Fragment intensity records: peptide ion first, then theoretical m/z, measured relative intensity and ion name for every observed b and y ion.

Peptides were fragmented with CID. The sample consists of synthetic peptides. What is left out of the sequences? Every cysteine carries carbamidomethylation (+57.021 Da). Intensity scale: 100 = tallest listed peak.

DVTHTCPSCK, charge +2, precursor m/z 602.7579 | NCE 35
215.103 13 b2+
307.143 12 y2+
316.150 4 b3+
326.133 6 y5++
376.657 5 y6++
394.175 9 y3+
406.174 3 b7++
445.186 74 y7++
449.690 7 b8++
453.209 74 b4+
491.228 100 y4+
495.710 63 y8++
545.244 25 y9++
554.257 55 b5+
651.259 47 y5+
714.288 36 b6+
752.307 73 y6+
889.365 28 y7+
898.372 9 b8+
990.413 41 y8+
1058.403 22 b9+

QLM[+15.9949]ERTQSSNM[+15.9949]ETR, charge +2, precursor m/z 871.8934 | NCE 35
276.167 1 y2+
405.209 1 y3+
518.228 1 b4+
539.253 1 b9++
552.245 1 y4+
613.283 1 y10++
666.288 1 y5+
669.792 1 b11++
674.329 1 b5+
751.322 1 y12++
753.320 1 y6+
784.838 1 b13++
807.864 18 y13++
840.352 100 y7+
903.435 1 b7+
968.410 1 y8+
1069.458 1 y9+
1077.499 1 b9+
1191.542 1 b10+
1225.559 1 y10+
1467.620 1 b12+
1568.668 1 b13+

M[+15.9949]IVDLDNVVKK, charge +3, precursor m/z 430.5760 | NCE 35
138.108 1 y2++
147.113 1 y1+
237.176 1 y4++
261.127 10 b2+
275.208 1 y2+
294.197 20 y5++
351.711 12 y6++
360.195 6 b3+
374.276 12 y3+
408.253 38 y7++
465.766 38 y8++
473.345 3 y4+
475.222 10 b4+
515.301 100 y9++
571.843 13 y10++
572.308 9 b10++
587.388 4 y5+
588.306 3 b5+
702.414 1 y6+
703.333 4 b6+
815.499 1 y7+
817.376 3 b7+
916.444 1 b8+
930.525 1 y8+
1015.513 1 b9+

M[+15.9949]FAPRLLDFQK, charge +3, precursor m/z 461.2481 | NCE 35
147.113 2 y1+
211.624 1 y3++
269.137 1 y4++
275.171 1 y2+
295.111 16 b2+
310.155 1 b5++
325.679 1 y5++
366.148 16 b3+
366.697 16 b6++
382.221 1 y6++
422.240 23 y3+
423.239 9 b7++
480.752 15 b8++
508.798 100 y8++
537.267 22 y4+
554.286 4 b9++
617.851 55 y10++
618.316 55 b10++
619.302 14 b5+
650.351 4 y5+
732.386 1 b6+
763.435 2 y6+
845.470 1 b7+
960.497 1 b8+
1016.589 1 y8+
1107.566 1 b9+

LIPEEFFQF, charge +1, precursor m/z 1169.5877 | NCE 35
324.228 1 b3+
582.313 5 b5+
717.324 5 y5+
729.382 33 b6+
846.367 2 y6+
876.450 64 b7+
943.420 95 y7+
1004.509 100 b8+
1056.504 2 y8+

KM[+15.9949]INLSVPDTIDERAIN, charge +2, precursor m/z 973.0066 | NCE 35
276.138 1 b2+
317.182 1 y3+
389.222 1 b3+
450.255 1 b8++
466.246 1 y8++
473.283 1 y4+
503.265 1 b4+
558.292 1 b10++
572.286 1 y10++
602.326 7 y5+
616.349 2 b5+
665.336 1 y12++
672.347 1 b12++
703.381 2 b6+
717.353 2 y6+
721.878 2 y13++
736.869 1 b13++
802.449 8 b7+
814.919 2 b14++
830.437 1 y7+
835.441 1 y15++
850.438 3 b15++
899.502 1 b8+
906.980 100 b16++
931.484 8 y8+
1014.529 4 b9+
1046.511 1 y9+
1115.577 1 b10+
1143.564 29 y10+
1228.661 1 b11+
1242.632 4 y11+
1329.664 5 y12+
1343.688 5 b12+
1442.749 1 y13+
1472.730 1 b13+
1556.792 1 y14+
1669.875 1 y15+
1699.868 1 b15+
1812.952 1 b16+
1816.911 1 y16+

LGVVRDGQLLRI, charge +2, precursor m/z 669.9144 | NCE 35
270.181 1 b3+
288.203 1 y2+
349.203 1 b7++
350.229 1 y6++
369.250 1 b4+
401.287 1 y3+
413.233 1 b8++
469.775 1 b9++
485.793 1 y8++
514.371 1 y4+
525.351 2 b5+
526.317 1 b10++
535.327 1 y9++
584.862 1 y10++
604.367 14 b11++
613.372 100 y11++
640.378 13 b6+
642.430 7 y5+
697.399 1 b7+
699.451 14 y6+
814.478 4 y7+
825.458 2 b8+
938.542 3 b9+
970.579 1 y8+
1051.626 3 b10+
1069.648 1 y9+
1207.727 1 b11+

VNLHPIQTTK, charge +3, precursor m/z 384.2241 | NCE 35
147.113 1 y1+
175.108 1 y3++
214.119 7 b2+
232.634 1 b4++
239.137 1 y4++
248.160 1 y2+
281.161 1 b5++
295.679 1 y5++
327.203 1 b3+
337.703 1 b6++
344.205 14 y6++
349.208 3 y3+
401.732 1 b7++
412.735 11 y7++
452.256 1 b8++
464.262 3 b4+
469.277 38 y8++
477.267 3 y4+
502.780 1 b9++
526.298 100 y9++
561.314 1 b5+
590.351 1 y5+
674.398 1 b6+
687.404 13 y6+
802.457 1 b7+
824.462 1 y7+
903.505 1 b8+

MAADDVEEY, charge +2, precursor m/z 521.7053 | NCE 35
182.081 49 y1+
203.085 1 b2+
274.122 1 b3+
311.124 11 y2+
389.149 1 b4+
440.166 5 y3+
504.176 13 b5+
539.235 2 y4+
603.244 8 b6+
654.262 1 y5+
732.287 37 b7+
769.289 1 y6+
840.326 1 y7+
861.329 100 b8+
911.363 1 y8+

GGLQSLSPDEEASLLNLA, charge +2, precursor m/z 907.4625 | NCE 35
317.182 5 y3+
356.193 6 b4+
430.266 6 y4+
443.225 3 b5+
543.350 3 y5+
556.309 44 b6+
630.382 8 y6+
643.341 36 b7+
701.419 5 y7+
740.394 4 b8+
830.462 8 y8+
855.421 7 b9+
959.504 2 y9+
984.463 7 b10+
1074.531 1 y10+
1113.506 6 b11+
1171.584 67 y11+
1184.543 15 b12+
1258.616 100 y12+
1271.575 6 b13+
1371.700 3 y13+
1384.659 12 b14+
1458.732 11 y14+
1497.743 18 b15+
1586.791 1 y15+
1611.786 6 b16+

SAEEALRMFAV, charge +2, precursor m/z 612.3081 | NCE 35
189.123 5 y2+
288.119 1 b3+
312.170 1 y5++
336.192 3 y3+
379.196 1 b7++
417.162 2 b4+
444.716 1 b8++
467.232 5 y4+
488.199 8 b5+
518.250 14 b9++
533.273 4 y9++
553.769 100 b10++
601.283 4 b6+
623.333 8 y5+
736.417 5 y6+
757.384 11 b7+
807.455 3 y7+
888.424 9 b8+
936.497 2 y8+
1035.493 25 b9+
1065.540 1 y9+
1106.530 5 b10+

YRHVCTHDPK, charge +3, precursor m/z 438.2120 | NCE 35
147.113 1 y1+
180.100 1 y3++
244.166 24 y2+
320.172 1 b2+
359.193 1 y3+
379.169 1 y6++
409.192 1 b6++
457.231 1 b3+
477.722 1 b7++
497.232 1 y8++
535.235 100 b8++
556.299 1 b4+
597.299 1 y5+
716.330 1 b5+
757.330 1 y6+
817.377 1 b6+

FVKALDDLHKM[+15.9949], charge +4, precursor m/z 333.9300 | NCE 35
144.407 1 y3+++
166.053 3 y1+
182.102 1 y4+++
188.123 1 b3++
216.107 4 y3++
223.642 1 b4++
247.144 8 b2+
258.787 1 y6+++
272.649 85 y4++
280.184 2 b5++
294.148 3 y2+
296.481 2 y7+++
320.160 3 y8+++
337.697 1 b6++
347.191 1 b9+++
362.859 27 y9+++
387.676 26 y6++
389.889 7 b10+++
395.211 21 b7++
395.881 100 y10+++
431.207 6 y3+
444.218 8 y7++
446.276 2 b4+
479.737 11 y8++
520.282 1 b9++
544.291 6 y4+
559.360 1 b5+
593.318 1 y10++
659.318 1 y5+
674.387 1 b6+
774.345 1 y6+
789.414 1 b7+

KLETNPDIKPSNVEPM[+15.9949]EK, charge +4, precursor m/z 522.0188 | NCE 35
147.113 1 y1+
186.118 1 b3++
212.099 1 y3++
242.186 1 b2+
260.625 7 y4++
276.155 2 y2+
293.663 2 b5++
325.147 1 y5++
342.190 1 b6++
347.198 1 b9+++
371.229 3 b3+
374.681 6 y6++
379.549 1 b10+++
392.197 5 y10+++
399.703 7 b7++
423.191 1 y3+
429.892 2 y11+++
431.702 1 y7++
446.574 5 b12+++
456.245 63 b8++
468.234 1 y12+++
472.277 2 b4+
475.218 1 y8++
479.596 10 b13+++
500.585 64 y13+++
522.611 1 b14+++
538.599 1 y14+++
554.961 1 b15+++
572.282 1 y15+++
586.320 15 b5+
612.335 1 b11++
615.296 1 y16+++
644.334 16 y11++
646.987 1 b17+++
649.286 18 y5+
652.991 1 y17+++
669.357 100 b12++
683.372 1 b6+
701.848 3 y12++
718.891 83 b13++
748.355 2 y6+
750.374 12 y13++
783.412 13 b14++
798.399 5 b7+
807.396 1 y14++
862.398 1 y7+
911.483 5 b8+
1039.578 1 b9+
1046.482 1 y9+